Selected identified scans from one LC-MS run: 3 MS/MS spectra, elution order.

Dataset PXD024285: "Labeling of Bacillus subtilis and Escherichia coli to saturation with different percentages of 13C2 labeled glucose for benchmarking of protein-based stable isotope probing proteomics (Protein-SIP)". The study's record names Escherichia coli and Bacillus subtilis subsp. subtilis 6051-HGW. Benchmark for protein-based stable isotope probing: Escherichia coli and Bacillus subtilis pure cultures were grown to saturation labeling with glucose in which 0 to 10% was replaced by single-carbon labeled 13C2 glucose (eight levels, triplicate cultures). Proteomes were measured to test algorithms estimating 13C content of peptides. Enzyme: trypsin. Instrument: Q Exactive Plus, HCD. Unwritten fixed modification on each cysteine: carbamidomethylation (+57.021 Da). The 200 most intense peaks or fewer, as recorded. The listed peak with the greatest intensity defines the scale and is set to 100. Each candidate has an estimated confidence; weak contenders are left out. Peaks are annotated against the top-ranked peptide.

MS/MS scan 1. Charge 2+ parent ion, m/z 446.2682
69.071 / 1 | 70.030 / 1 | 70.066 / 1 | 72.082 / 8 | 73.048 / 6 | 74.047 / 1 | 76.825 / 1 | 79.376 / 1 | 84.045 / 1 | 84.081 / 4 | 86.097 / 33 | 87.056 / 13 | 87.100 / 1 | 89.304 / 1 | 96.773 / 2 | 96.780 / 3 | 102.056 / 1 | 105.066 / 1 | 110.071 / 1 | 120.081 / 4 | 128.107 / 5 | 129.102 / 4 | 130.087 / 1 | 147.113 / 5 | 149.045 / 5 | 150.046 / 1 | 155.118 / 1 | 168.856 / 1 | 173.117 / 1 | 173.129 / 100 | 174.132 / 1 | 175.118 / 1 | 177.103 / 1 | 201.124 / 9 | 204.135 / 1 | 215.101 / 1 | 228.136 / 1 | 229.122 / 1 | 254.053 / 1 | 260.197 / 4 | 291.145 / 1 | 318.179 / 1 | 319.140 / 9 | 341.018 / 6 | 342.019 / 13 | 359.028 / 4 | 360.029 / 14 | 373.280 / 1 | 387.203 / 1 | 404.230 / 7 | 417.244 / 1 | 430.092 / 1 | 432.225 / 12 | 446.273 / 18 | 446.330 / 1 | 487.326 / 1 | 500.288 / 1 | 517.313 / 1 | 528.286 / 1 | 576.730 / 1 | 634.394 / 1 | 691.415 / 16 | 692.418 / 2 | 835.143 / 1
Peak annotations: 147.113 = y1 +K; 260.197 = y2 +I; 373.280 = y3 +I; 487.326 = y4 +N; 634.394 = y5 +F; 691.415 = y6 +G; 201.124 = b2 +SI; 129.102 = y1-H2O; 130.087 = y1-NH3; 387.203 = b4-H2O; 173.129 = a2; 446.273 = p^2; 228.136 = internal NI; 318.179 = internal IGF; 319.140 = internal GFN; 432.225 = internal IGFN; 84.081 = immonium K-NH3; 86.097 = immonium L/I; 87.056 = immonium N; 120.081 = immonium F; 87.100 = immonium L/I M+1; 174.132 = a2 M+1; 692.418 = y6 M+1
Leading candidate: SIGFNIIK (prob. 99%)
Calculated monoisotopic mass: 890.5226 Da | Explained intensity: 71% | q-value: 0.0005 | Protein match: Uncharacterized protein YwhD (ywhD, P70996) | Observed mass: 890.522 Da | Residues the ladder does not order: S1-I2

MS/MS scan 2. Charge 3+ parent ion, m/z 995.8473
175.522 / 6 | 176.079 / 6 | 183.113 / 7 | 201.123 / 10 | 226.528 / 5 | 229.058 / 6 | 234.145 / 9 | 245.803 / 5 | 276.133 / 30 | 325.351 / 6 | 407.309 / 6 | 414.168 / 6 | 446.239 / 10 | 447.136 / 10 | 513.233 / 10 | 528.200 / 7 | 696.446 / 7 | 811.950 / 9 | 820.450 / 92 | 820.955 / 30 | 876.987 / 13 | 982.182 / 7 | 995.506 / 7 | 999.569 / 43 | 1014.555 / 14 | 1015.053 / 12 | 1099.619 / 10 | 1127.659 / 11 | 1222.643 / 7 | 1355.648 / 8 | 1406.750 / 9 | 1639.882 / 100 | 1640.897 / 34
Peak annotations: 234.145 = y2 +SK; 999.569 = y9; 1127.659 = y10 +K; 1639.882 = y15; 820.450 = y15^2; 876.987 = y16^2 +I; 1014.555 = y19^2 +GFA; 1099.619 = y21^2 +GI; 201.123 = b2 +IS; 183.113 = b2-H2O; 276.133 = internal GFA; 447.136 = internal SEDD; 820.955 = y15^2 M+1; 1015.053 = y19^2 M+1; 1640.897 = y15 M+1
Leading candidate: ISEDDVEGIGFAIPSNDVKPIAEELLSK (prob. 90%)
Calculated monoisotopic mass: 2984.5230 Da | Explained intensity: 77% | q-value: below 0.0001 | Protein match: Serine protease Do-like HtrA (htrA, O34358) | Observed mass: 2984.520 Da | Residues the ladder does not order: I1-S2, E3-E7, G8-I9, G10-A12, P14-V18, P20-L26, S27-K28

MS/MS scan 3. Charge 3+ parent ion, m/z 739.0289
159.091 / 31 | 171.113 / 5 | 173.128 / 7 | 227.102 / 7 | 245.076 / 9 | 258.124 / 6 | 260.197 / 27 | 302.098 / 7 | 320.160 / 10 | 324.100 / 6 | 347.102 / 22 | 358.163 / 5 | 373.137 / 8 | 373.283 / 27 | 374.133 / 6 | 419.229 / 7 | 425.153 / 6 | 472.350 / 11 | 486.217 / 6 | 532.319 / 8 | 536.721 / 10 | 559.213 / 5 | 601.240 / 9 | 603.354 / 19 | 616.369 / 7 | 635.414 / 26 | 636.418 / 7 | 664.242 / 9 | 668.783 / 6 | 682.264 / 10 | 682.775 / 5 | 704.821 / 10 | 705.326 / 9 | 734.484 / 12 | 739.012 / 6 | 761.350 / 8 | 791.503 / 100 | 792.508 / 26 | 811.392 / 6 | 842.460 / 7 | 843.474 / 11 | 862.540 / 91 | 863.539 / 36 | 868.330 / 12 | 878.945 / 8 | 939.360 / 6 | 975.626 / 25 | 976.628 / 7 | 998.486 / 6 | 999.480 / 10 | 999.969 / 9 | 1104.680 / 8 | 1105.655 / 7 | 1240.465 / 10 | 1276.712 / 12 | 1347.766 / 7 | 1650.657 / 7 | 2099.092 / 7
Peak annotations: 260.197 = y2 +LK; 373.283 = y3 +L; 472.350 = y4 +V; 635.414 = y5 +Y; 734.484 = y6 +V; 791.503 = y7 +G; 862.540 = y8 +A; 975.626 = y9 +L; 1104.680 = y10 +E; 1276.712 = y12 +GD; 1347.766 = y13 +A; 347.102 = b3 +GEC; 868.330 = b7; 939.360 = b8 +A; 1240.465 = b11 +GDE; 664.242 = b6-H2O; 245.076 = internal DE; 258.124 = internal AW; 302.098 = internal GDE; 320.160 = internal GVY; 324.100 = internal CY; 358.163 = internal DEL; 373.137 = internal AGDE; 419.229 = internal GVYV; 425.153 = internal CYT; 159.091 = immonium W; 636.418 = y5 M+1; 792.508 = y7 M+1; 863.539 = y8 M+1; 976.628 = y9 M+1
Leading candidate: GECYTAWAGDELAGVYVLLK (prob. 99%)
Calculated monoisotopic mass: 2214.0667 Da | Explained intensity: 72% | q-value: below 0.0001 | Protein match: Uncharacterized N-acetyltransferase YvbK (yvbK, O32248) | Observed mass: 2214.065 Da | Residues the ladder does not order: G1-C3, Y4-W7, G9-D10, L19-K20